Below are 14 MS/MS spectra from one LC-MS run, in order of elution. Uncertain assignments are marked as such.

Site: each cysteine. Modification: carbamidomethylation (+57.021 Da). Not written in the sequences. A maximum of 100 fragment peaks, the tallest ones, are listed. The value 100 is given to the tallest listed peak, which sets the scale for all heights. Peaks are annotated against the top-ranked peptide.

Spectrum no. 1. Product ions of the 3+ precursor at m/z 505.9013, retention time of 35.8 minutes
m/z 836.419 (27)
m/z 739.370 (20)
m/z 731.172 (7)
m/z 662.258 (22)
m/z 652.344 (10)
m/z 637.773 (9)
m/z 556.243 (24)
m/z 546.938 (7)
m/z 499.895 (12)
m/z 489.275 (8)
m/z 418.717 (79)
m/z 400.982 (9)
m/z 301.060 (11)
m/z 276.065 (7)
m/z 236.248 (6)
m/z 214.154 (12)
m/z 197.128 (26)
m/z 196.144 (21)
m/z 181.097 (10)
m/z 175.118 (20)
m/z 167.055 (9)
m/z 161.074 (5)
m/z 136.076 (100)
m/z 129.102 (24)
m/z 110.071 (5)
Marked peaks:
- 175.118: y1 +R
- 489.275: y4 +AKD
- 652.344: y5 +Y
- 739.370: y6 +S
- 836.419: y7 +P
- 418.717: y7++
- 556.243: y9++ +CD
- 637.773: y10++ +Y
- 662.258: b5-H2O
- 214.154: a2
- 499.895: p-H2O+++
- 276.065: internal CD
- 136.076: Y immonium
Leading candidate: QIYCDPSYAKDR
Conf.: high
Calculated mass: 1514.6824 Da | Precursor error: -0.2 ppm | Share of listed intensity explained: 71% | Bonds covered: 7 of 11

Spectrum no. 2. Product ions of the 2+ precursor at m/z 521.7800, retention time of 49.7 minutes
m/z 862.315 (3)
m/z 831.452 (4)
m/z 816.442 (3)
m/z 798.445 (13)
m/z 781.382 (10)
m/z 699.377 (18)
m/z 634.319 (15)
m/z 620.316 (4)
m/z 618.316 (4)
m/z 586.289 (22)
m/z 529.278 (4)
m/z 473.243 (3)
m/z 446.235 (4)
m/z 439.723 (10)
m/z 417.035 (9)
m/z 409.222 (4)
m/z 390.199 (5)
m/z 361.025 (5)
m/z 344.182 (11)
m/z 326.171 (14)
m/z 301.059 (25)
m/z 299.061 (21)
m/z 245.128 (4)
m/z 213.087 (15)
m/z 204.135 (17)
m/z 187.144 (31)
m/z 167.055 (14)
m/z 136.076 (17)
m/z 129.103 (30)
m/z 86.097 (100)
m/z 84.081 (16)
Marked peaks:
- 204.135: y2 +GK
- 529.278: y5 +THS
- 586.289: y6 +G
- 699.377: y7 +I
- 344.182: b3 +(+42.01)-TSL
- 129.103: y1-H2O
- 213.087: b2-H2O
- 326.171: b3-H2O
- 439.723: b9-H2O++
- 409.222: internal IGTH
- 84.081: K-NH3 immonium
- 86.097: L/I immonium
Leading candidate: (+42.01)-TSLIGTHSGK
Conf.: fairly high
Calculated mass: 1041.5455 Da | Precursor error: -0.0 ppm | Share of listed intensity explained: 57% | Bonds covered: 4 of 9

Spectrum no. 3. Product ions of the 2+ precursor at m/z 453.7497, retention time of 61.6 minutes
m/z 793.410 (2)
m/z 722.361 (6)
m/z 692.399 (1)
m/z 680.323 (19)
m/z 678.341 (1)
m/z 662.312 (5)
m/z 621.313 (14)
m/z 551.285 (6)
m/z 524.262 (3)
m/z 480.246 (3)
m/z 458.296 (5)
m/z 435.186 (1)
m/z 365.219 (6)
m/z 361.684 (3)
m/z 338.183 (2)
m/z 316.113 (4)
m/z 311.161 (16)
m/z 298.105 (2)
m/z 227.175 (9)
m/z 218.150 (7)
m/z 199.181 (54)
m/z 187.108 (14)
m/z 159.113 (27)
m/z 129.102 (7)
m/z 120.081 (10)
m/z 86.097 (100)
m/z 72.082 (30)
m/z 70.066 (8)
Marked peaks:
- 218.150: y2 +AK
- 365.219: y3 +F
- 480.246: y4 +D
- 551.285: y5 +A
- 680.323: y6 +E
- 793.410: y7 +I
- 227.175: b2 +LI
- 129.102: y1-H2O
- 662.312: y6-H2O
- 199.181: a2
- 298.105: internal EAD-H2O
- 316.113: internal EAD
- 86.097: L/I immonium
- 120.081: F immonium
Leading candidate: LIEADFAK
Conf.: high
Calculated mass: 905.4858 Da | Precursor error: -1.1 ppm | Share of listed intensity explained: 64% | Bonds covered: 6 of 7

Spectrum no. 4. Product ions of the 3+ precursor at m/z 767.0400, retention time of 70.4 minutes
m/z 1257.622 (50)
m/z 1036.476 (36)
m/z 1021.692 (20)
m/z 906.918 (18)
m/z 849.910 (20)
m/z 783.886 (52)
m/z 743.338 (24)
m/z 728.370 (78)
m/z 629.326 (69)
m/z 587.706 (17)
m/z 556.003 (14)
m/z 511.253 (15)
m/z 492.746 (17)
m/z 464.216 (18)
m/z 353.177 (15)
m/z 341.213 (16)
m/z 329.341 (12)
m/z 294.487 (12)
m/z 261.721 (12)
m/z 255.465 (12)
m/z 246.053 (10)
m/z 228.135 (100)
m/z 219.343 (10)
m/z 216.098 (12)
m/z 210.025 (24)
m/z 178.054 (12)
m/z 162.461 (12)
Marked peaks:
- 1257.622: y11
- 629.326: y11++
- 728.370: y13++ +PT
- 849.910: y15++ +DQ
- 228.135: b2 +VQ
- 341.213: b3 +L
- 783.886: y14-NH3++
- 906.918: y16-NH3++
- 216.098: internal TN
Leading candidate: VQLEMDQPTPQQMATNPSKR
Conf.: fairly high
Calculated mass: 2298.1097 Da | Precursor error: -5.0 ppm | Share of listed intensity explained: 59% | Bonds covered: 5 of 19

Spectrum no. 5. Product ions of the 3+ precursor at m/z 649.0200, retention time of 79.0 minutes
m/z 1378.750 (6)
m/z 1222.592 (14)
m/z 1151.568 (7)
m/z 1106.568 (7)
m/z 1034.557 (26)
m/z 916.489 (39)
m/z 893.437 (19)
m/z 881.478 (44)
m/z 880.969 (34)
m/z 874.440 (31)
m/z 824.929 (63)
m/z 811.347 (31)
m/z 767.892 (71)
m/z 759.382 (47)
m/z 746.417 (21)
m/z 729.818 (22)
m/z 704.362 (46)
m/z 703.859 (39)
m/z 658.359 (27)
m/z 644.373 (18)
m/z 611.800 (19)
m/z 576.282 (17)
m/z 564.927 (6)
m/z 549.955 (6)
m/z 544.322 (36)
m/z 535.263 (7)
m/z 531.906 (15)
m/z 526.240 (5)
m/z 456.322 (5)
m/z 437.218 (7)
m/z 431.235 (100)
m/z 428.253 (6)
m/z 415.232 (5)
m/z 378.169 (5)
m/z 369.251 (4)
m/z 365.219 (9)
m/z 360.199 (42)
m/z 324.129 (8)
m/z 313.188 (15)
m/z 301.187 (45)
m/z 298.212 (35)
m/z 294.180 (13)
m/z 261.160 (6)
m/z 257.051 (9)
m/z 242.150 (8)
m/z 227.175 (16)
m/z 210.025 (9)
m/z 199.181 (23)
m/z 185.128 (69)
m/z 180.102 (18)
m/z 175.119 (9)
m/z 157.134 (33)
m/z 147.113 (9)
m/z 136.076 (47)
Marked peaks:
- 147.113: y1 +K
- 301.187: y3 +PG
- 415.232: y4 +N
- 1151.568: y10
- 576.282: y10++
- 1222.592: y11 +A
- 611.800: y11++
- 703.859: y13++ +AL
- 767.892: y14++ +Q
- 549.955: y15+++ +L
- 880.969: y16++ +L
- 916.489: y17++ +A
- 185.128: b2 +IA
- 298.212: b3 +L
- 759.382: y14-NH3++
- 157.134: a2
- 242.150: internal LAG
- 313.188: internal LQA
- 704.362: y13++ 13C
- 881.478: y16++ 13C
Leading candidate: IALLQALAGEREHQNPGK
Conf.: fairly high
Calculated mass: 1944.0541 Da | Precursor error: -8.2 ppm | Share of listed intensity explained: 47% | Bonds covered: 10 of 17

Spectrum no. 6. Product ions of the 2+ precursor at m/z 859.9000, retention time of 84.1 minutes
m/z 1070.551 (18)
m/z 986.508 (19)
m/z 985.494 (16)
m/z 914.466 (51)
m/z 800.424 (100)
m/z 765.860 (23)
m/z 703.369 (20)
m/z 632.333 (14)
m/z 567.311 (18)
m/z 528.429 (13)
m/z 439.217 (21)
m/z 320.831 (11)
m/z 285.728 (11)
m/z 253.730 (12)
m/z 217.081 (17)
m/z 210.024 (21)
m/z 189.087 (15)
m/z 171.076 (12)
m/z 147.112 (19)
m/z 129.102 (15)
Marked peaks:
- 147.112: y1 +K
- 439.217: y3 +YE
- 567.311: y4 +K
- 1070.551: y8
- 765.860: y12++
- 189.087: b2 +ST
- 129.102: y1-H2O
- 171.076: b2-H2O
Leading candidate: STSEDEGFWIKYEK
Conf.: fairly high
Calculated mass: 1717.7835 Da | Precursor error: +1.1 ppm | Share of listed intensity explained: 32% | Bonds covered: 5 of 13

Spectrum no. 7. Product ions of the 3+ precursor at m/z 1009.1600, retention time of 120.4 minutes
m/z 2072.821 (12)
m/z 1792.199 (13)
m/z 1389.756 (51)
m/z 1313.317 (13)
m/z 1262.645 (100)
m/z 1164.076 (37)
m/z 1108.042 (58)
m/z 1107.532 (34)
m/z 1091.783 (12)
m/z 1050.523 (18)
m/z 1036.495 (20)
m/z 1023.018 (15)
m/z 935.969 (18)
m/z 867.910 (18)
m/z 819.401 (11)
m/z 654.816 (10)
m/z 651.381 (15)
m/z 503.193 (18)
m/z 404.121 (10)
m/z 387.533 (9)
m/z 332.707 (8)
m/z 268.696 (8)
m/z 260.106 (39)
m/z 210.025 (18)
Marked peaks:
- 651.381: y5
- 1389.756: y12
- 935.969: y17++
- 1050.523: y20++ +GGD
- 1107.532: y21++ +N
- 1164.076: y22++ +I
- 260.106: b2 +VC
- 503.193: b4 +DQ
- 404.121: internal CDQ
- 1108.042: y21++ 13C
Leading candidate: VCDQPVINGGDGTGEHPTQALLDVYTIR
Conf.: fairly high
Calculated mass: 3024.4611 Da | Precursor error: -1.0 ppm | Share of listed intensity explained: 53% | Bonds covered: 8 of 27

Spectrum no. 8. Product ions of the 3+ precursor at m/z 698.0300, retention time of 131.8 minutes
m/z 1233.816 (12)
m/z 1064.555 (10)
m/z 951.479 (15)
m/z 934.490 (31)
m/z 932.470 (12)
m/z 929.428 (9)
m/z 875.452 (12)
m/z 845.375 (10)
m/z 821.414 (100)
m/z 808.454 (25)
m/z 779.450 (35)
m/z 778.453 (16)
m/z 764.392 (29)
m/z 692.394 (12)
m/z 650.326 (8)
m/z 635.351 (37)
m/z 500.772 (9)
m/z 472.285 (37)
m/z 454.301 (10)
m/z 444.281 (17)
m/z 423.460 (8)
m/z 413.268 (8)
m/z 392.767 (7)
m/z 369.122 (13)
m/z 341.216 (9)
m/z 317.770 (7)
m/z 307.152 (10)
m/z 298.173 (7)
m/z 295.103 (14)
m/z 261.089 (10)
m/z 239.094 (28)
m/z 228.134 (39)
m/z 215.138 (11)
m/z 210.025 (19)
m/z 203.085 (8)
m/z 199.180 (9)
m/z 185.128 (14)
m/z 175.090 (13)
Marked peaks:
- 472.285: y4
- 635.351: y5 +Y
- 764.392: y6 +E
- 821.414: y7 +G
- 934.490: y8 +L
- 185.128: b2 +IA
- 228.134: y4-NH3++
- 808.454: b8-H2O
- 215.138: internal TL
- 298.173: internal PSL
Leading candidate: IAEQIATVCATLGEYPSLR
Conf.: fairly high
Calculated mass: 2091.0670 Da | Precursor error: +0.5 ppm | Share of listed intensity explained: 48% | Bonds covered: 6 of 18

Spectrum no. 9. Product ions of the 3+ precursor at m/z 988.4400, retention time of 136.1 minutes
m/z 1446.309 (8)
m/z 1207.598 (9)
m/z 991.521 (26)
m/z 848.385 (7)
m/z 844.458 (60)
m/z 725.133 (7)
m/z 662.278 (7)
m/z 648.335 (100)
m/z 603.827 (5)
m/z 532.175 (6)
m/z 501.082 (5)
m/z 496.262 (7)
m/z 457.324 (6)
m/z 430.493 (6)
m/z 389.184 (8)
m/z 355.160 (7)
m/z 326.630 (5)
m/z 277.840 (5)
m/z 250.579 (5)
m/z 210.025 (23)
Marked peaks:
- 648.335: y5
- 844.458: y7 +PV
- 991.521: y8 +F
- 496.262: y8++
- 1207.598: y10 +SE
- 662.278: b6
- 848.385: b8 +SV
- 532.175: b5-NH3
- 355.160: internal PEQ
Leading candidate: SSEMNISVQTNDDGDYSEFPVPEQFK
Conf.: low

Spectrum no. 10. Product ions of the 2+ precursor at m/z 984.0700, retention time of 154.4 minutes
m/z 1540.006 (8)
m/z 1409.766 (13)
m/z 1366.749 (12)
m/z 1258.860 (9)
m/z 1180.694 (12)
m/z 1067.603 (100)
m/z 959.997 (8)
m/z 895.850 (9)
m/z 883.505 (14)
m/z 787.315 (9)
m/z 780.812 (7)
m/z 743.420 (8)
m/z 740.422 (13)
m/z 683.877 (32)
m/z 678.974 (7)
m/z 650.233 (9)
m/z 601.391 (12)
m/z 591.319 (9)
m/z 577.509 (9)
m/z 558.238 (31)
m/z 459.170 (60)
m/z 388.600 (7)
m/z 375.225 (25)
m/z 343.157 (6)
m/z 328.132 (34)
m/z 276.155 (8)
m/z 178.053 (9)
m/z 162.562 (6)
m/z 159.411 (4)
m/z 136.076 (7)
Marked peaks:
- 276.155: y2 +EK
- 375.225: y3 +V
- 601.391: y5 +LI
- 883.505: b7
- 1067.603: b9 +PS
- 1180.694: b10 +L
- 1366.749: b12 +AD
- 683.877: b12++
- 740.422: b13++ +L
- 591.319: y11-NH3++
Leading candidate: RWLLLSNPSLADLIVEK
Conf.: fairly high
Calculated mass: 1966.1251 Da | Precursor error: +0.2 ppm | Share of listed intensity explained: 48% | Bonds covered: 7 of 16

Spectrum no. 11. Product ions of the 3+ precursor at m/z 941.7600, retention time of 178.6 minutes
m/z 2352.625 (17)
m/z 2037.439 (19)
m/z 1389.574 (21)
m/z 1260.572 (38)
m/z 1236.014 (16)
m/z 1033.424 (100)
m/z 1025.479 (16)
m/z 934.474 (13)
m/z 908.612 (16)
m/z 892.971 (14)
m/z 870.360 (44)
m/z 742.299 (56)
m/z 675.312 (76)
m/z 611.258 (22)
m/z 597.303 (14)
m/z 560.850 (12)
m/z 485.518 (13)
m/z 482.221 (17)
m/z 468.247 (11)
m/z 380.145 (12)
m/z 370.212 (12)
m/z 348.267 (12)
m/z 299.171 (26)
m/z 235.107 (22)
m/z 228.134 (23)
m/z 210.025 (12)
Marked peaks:
- 482.221: y3 +CFR
- 611.258: y4 +E
- 742.299: y5 +M
- 870.360: y6 +Q
- 1033.424: y7 +Y
- 1260.572: y9 +NL
- 1389.574: y10 +E
- 228.134: b2 +VQ
- 299.171: b3 +A
- 370.212: b4 +A
- 468.247: internal PIQE
Leading candidate: VQAASPIQETDFFENLYQMECFR
Conf.: fairly high
Calculated mass: 2822.2680 Da | Precursor error: -3.5 ppm | Share of listed intensity explained: 57% | Bonds covered: 10 of 22

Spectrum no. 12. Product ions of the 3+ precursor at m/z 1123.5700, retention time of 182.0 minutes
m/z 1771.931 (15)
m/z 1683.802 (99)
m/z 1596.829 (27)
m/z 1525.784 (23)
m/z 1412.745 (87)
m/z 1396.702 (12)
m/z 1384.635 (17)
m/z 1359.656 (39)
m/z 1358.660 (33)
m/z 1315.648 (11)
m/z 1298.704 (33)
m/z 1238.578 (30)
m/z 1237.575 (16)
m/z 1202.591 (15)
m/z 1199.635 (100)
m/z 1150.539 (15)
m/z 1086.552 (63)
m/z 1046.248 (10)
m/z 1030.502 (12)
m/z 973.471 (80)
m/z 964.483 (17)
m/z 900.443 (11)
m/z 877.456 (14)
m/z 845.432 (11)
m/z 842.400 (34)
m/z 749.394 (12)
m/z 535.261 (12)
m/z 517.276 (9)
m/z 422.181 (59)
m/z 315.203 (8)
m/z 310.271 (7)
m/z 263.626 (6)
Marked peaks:
- 422.181: y3 +SCR
- 535.261: y4 +I
- 749.394: y6 +TL
- 877.456: y7 +Q
- 964.483: y8 +S
- 1150.539: y10 +DA
- 1237.575: y11 +S
- 1384.635: y12 +F
- 1683.802: y15 +PTT
- 842.400: y15++
- 1315.648: b11
Leading candidate: SEYVYKFDGLLLSGLPTTFSDASQTLISCR
Conf.: fairly high
Calculated mass: 3367.6646 Da | Precursor error: +7.0 ppm | Share of listed intensity explained: 33% | Bonds covered: 10 of 29

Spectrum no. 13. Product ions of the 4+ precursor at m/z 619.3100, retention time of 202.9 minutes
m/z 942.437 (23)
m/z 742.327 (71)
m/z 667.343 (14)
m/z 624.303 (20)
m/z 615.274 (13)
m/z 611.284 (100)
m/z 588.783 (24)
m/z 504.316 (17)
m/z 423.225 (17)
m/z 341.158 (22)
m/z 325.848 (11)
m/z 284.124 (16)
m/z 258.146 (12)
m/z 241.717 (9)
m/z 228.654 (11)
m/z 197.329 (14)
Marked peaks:
- 423.225: y3 +FEK
- 611.284: y5 +GM
- 742.327: y6 +M
- 942.437: y8 +SL
- 504.316: b4
- 588.783: b10++
- 624.303: b11++ +A
- 258.146: y2-H2O
- 284.124: internal PAD
Leading candidate: IYKVPADEMEALATSLMGMFEK
Conf.: fairly high
Calculated mass: 2473.1943 Da | Precursor error: +6.7 ppm | Share of listed intensity explained: 76% | Bonds covered: 7 of 21

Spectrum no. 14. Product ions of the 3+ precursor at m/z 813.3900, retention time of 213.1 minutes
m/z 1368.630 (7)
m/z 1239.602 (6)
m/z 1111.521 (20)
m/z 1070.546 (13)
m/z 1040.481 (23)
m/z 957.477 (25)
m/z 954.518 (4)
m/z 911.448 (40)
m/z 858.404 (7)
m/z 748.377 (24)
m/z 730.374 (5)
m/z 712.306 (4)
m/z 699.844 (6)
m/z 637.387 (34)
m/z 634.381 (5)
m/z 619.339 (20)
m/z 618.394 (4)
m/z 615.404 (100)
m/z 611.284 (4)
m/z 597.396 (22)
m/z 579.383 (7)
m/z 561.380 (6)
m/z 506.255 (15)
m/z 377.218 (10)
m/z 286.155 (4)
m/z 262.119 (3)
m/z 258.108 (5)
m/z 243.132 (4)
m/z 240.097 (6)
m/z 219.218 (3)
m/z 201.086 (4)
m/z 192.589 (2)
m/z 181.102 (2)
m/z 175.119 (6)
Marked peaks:
- 175.119: y1 +R
- 377.218: y3 +TT
- 506.255: y4 +E
- 619.339: y5 +L
- 748.377: y6 +E
- 911.448: y7 +Y
- 1040.481: y8 +E
- 1111.521: y9 +A
- 1239.602: y10 +Q
- 1368.630: y11 +E
- 858.404: b8
- 957.477: b9 +V
- 1070.546: b10 +I
- 730.374: y6-H2O
- 611.284: y10-H2O++
- 201.086: internal AE
- 240.097: internal EQ-H2O
- 243.132: internal IE
- 258.108: internal EQ
Leading candidate: IGMGQIEEVIEQAEYELETTR
Conf.: fairly high
Calculated mass: 2437.1683 Da | Precursor error: -8.2 ppm | Share of listed intensity explained: 54% | Bonds covered: 12 of 20

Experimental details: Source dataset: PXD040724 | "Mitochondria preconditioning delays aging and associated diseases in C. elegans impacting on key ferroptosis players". Organism: Caenorhabditis elegans. The sample: material: whole worms; extract: tryptic digest of worm lysate. Digestion: trypsin. Instrument for these spectra: Q Exactive.